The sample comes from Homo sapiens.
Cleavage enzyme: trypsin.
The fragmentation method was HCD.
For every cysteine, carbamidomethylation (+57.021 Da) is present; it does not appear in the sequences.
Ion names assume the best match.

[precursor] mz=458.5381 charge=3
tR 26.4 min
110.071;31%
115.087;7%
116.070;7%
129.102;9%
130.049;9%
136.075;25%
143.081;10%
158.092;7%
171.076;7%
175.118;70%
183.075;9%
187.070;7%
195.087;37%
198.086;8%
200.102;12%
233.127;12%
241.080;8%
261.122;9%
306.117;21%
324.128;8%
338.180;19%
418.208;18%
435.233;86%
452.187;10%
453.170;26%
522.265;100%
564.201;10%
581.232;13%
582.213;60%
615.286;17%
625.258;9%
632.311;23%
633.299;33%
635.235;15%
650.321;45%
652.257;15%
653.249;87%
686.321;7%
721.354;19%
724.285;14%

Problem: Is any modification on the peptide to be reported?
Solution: Yes. To report: deamidation on Q3.

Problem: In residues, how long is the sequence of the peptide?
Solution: A total of 12 residues.

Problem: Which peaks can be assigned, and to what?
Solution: 110.071 Imm-H | 115.087 internal AA-CO | 136.075 Imm-Y | 143.081 internal AA | 158.092 y1-NH3 | 175.118 y1 | 187.070 internal GQ[Deamidated] | 195.087 b2 | 200.102 internal AQ | 233.127 internal PY-CO | 261.122 internal PY | 306.117 b3-H2O | 324.128 b3 | 338.180 y2 | 418.208 y3-NH3 | 435.233 y3 | 453.170 b4 | 522.265 y4 | 564.201 b5-H2O | 582.213 b5 | 625.258 a6 | 632.311 y5-H2O | 633.299 y5-NH3 | 635.235 b6-H2O | 650.321 y5 | 653.249 b6 | 721.354 y6 | 724.285 b7

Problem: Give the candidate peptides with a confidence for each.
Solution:
  HGQ[Deamidated]EEAAQSPYR (prob. 0.99)

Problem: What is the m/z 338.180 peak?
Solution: What appears at m/z 338.180 is y2, namely the last 2 residues (YR), charge 1+.